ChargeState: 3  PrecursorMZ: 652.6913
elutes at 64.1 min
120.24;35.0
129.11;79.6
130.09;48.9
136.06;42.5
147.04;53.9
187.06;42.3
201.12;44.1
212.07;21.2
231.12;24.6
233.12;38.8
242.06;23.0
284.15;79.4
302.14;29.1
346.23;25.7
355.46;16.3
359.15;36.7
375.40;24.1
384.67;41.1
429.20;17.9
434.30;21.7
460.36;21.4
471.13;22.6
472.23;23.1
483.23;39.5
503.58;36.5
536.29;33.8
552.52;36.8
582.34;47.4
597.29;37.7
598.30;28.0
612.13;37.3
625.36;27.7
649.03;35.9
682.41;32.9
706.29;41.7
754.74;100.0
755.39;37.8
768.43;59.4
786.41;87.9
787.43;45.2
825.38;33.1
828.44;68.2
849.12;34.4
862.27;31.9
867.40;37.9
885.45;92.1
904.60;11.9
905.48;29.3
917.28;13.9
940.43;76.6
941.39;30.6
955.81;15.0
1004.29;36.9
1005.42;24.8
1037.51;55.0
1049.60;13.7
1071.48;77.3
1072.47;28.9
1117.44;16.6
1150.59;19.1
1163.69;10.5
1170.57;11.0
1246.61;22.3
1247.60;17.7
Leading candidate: TLRNLSTVMDDIHTVLK 99%
Modified residues: none
Elemental formula: C84H146N24O27S
Calculated monoisotopic mass: 1955.0510 Da
Error: +0.5 ppm
Bonds covered: 10 of 16
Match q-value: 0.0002
From protein: Cell division cycle and apoptosis regulator protein 1 (Ccar1, Q8CH18)
Organism: Mus musculus
Precursor neutral mass: 1955.052 Da
Stretches of unproven order: T1-T7
Assignments: y1 147.04, y3 359.15, y4 460.36, y4 2+ 231.12, y5 597.29, y7 825.38, y8 940.43, y8 2+ 471.13, y9 1071.48, y9 2+ 536.29, y10 1170.57, b7 786.41, b8 885.45, b11 1246.61, b15 2+ 849.12, b16 2+ 905.48, y2-H2O 242.06, b8-H2O 2+ 434.30, a2 187.06, b7 iso1 787.43, y8 iso1 941.39, y9 iso1 1072.47, b11 iso1 1247.60

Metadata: Organism: Mus musculus. Digested with trypsin. Run on Orbitrap Fusion, fragmented with HCD. Expect fragment mass errors of up to 0.5 m/z.